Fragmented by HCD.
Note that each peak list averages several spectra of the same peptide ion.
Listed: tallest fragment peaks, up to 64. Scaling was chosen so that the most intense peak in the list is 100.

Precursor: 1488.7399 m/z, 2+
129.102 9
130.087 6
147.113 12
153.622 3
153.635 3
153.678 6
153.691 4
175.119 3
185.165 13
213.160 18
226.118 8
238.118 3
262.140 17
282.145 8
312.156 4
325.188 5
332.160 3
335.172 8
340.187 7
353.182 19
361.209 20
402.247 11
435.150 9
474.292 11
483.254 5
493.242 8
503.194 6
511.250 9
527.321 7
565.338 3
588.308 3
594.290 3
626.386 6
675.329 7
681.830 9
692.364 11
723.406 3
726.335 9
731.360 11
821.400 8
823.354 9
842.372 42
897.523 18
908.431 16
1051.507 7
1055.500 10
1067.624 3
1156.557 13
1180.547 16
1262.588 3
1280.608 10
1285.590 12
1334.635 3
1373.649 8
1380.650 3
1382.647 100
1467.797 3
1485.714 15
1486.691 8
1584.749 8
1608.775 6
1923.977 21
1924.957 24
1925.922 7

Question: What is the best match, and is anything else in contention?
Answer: IVPPSASATNDPLEVTVETFSEW(+31.99)IVDK (secure)

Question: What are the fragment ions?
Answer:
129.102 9 y1-H2O
130.087 6 y1-NH3
147.113 12 y1
153.622 3 unassigned
153.635 3 unassigned
153.678 6 unassigned
153.691 4 unassigned
175.119 3 unassigned
185.165 13 a2
213.160 18 b2
226.118 8 unassigned
238.118 3 unassigned
262.140 17 y2
282.145 8 int. PPS
312.156 4 unassigned
325.188 5 unassigned
332.160 3 int. W(+31.99)I
335.172 8 unassigned
340.187 7 int. PLE
353.182 19 int. PPSA
361.209 20 y3
402.247 11 unassigned
435.150 9 int. SEW(+31.99)
474.292 11 y4
483.254 5 unassigned
493.242 8 unassigned
503.194 6 unassigned
511.250 9 int. PPSASA
527.321 7 unassigned
565.338 3 b6
588.308 3 unassigned
594.290 3 unassigned
626.386 6 unassigned
675.329 7 y5-NH3
681.830 9 unassigned
692.364 11 y5
723.406 3 b8
726.335 9 unassigned
731.360 11 unassigned
821.400 8 y6
823.354 9 unassigned
842.372 42 unassigned
897.523 18 unassigned
908.431 16 y7
1051.507 7 unassigned
1055.500 10 y8
1067.624 3 unassigned
1156.557 13 y9
1180.547 16 unassigned
1262.588 3 unassigned
1280.608 10 unassigned
1285.590 12 y10
1334.635 3 unassigned
1373.649 8 y25-H2O^2+
1380.650 3 unassigned
1382.647 100 y25^2+
1467.797 3 unassigned
1485.714 15 y12
1486.691 8 unassigned
1584.749 8 y13
1608.775 6 unassigned
1923.977 21 y16
1924.957 24 y16 iso1
1925.922 7 unassigned